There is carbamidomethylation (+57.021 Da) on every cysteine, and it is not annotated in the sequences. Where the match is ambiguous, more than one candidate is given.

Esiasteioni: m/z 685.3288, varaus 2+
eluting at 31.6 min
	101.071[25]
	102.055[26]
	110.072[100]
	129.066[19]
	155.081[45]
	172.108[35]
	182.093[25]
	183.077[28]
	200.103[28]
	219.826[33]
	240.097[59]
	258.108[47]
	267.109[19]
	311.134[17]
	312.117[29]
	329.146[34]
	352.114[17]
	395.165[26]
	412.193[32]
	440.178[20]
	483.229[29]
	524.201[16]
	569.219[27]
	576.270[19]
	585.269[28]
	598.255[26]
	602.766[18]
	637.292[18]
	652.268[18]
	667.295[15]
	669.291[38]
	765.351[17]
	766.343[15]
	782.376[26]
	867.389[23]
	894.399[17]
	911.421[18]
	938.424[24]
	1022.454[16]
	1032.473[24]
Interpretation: SIHSGQSPDQWK, probability 90%
Chemical formula: C59H88N18O20
Error: +0.6 ppm
Protein match: cystathionine gamma-lyase (Cth, O97121)
Position in protein: 14-25
Species: Drosophila melanogaster
Measured neutral mass: 1368.643 Da
Stretches of unproven order: S1-I2, S4-P8, D9-K12
Annotated peaks: immonium Q = 101.07, immonium H = 110.07, y4 = 576.27, y10²⁺ = 585.27, y9 = 1032.47

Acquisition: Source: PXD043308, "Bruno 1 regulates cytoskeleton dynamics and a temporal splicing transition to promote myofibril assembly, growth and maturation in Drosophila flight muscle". Organism: Drosophila melanogaster. Conditions of this sample: material: flight muscle. Digestion enzyme: trypsin. Precursors were fragmented using HCD; instrument: Q Exactive HF.